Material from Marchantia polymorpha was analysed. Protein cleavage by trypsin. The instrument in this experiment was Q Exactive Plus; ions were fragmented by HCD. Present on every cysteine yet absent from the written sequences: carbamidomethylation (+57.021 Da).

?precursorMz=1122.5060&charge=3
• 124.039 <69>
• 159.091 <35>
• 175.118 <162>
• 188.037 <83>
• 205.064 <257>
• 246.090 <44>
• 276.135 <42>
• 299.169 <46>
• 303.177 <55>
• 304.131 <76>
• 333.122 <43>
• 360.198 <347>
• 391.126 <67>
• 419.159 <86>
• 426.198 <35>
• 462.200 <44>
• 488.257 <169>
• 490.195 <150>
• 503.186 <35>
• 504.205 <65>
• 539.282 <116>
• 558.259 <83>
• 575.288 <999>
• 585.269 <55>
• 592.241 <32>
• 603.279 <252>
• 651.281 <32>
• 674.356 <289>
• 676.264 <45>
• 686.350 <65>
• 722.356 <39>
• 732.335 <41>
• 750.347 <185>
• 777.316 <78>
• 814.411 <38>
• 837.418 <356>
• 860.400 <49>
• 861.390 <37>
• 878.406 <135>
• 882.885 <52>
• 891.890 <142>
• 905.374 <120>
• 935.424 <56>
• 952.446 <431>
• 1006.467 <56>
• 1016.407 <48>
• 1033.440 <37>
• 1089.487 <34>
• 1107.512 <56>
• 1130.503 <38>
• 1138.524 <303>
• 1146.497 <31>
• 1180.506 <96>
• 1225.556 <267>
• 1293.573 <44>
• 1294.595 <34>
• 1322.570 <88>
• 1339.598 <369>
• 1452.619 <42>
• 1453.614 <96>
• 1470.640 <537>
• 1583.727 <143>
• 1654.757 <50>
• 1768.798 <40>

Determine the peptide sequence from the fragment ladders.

Converting the precursor at m/z 1122.5060 (3+) to neutral mass gives 3364.496 Da.

y fragments, read from the C-terminus, starting with one water and one proton (19.018):
y1 175.118: +156.100 = R
y2 303.177: +128.059 = Q
y3 360.198: +57.021 = G
y4 488.257: +128.059 = Q
y5 575.288: +87.031 = S
y6 674.356: +99.068 = V
y7 837.418: +163.062 = Y
y8 952.446: +115.028 = D
y9 1138.524: +186.078 = W
y10 1225.556: +87.032 = S
y11 1339.598: +114.042 = N
y12 1470.640: +131.042 = M
y13 1583.727: +113.087 = L/I
y14 1654.757: +71.030 = A
y15 1768.798: +114.041 = N
From the last y ion to the whole peptide (MH+): 1596.71 = an unread stretch

From a start of one proton (1.007), the b ions read from the N-terminal end:
b2 205.064: +204.057 = a gap that could be G + M(+15.99)
b3 304.131: +99.067 = V
b4 419.159: +115.028 = D
b5 490.195: +71.036 = A
b6 603.279: +113.084 = L/I
b7 750.347: +147.068 = F
b8 878.406: +128.059 = Q
b9 935.424: +57.018 = G
b10 1006.467: +71.043 = A
b11 1107.512: +101.045 = T

The complement of y 1768.798 lies 490.20 from b 1107.512: an unread stretch

Combined: {204.057}VDALFQGAT{490.20}NALMNSWDYVSQGQR. These steps give only the mass of each gap. I and L are not distinguished.

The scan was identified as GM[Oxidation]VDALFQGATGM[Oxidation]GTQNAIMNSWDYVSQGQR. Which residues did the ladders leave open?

204.057: GM[Oxidation], 204.057 by calculation
490.20: GM[Oxidation]GTQ, 490.185 by calculation
The peptide's calculated mass is 3364.491 Da.

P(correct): 0.99
Annotated peaks:
y1 +R	175.118
y2 +Q	303.177
y3 +G	360.198
y4 +Q	488.257
y5 +S	575.288
y6 +V	674.356
y7 +Y	837.418
y8 +D	952.446
y9 +W	1138.524
y10 +S	1225.556
y11 +N	1339.598
y12 +M	1470.640
y13 +I	1583.727
y14 +A	1654.757
y15 +N	1768.798
b2 +GM[Oxidation]	205.064
b3 +V	304.131
b4 +D	419.159
b5 +A	490.195
b6 +L	603.279
b7 +F	750.347
b8 +Q	878.406
b9 +G	935.424
b10 +A	1006.467
b11 +T	1107.512
y5-NH3	558.259
y11-NH3	1322.570
y12-NH3	1453.614
b5-CH4SO	426.198
b6-CH4SO	539.282
b6-H2O	585.269
b7-CH4SO	686.350
b7-H2O	732.335
b8-CH4SO	814.411
b8-H2O	860.400
b15-NH3	1452.619
a3	276.135
a5	462.200
a7	722.356
internal-MN	246.090
internal-NAI	299.169
internal-MNS	333.122
internal-NSWD	503.186
Imm-W	159.091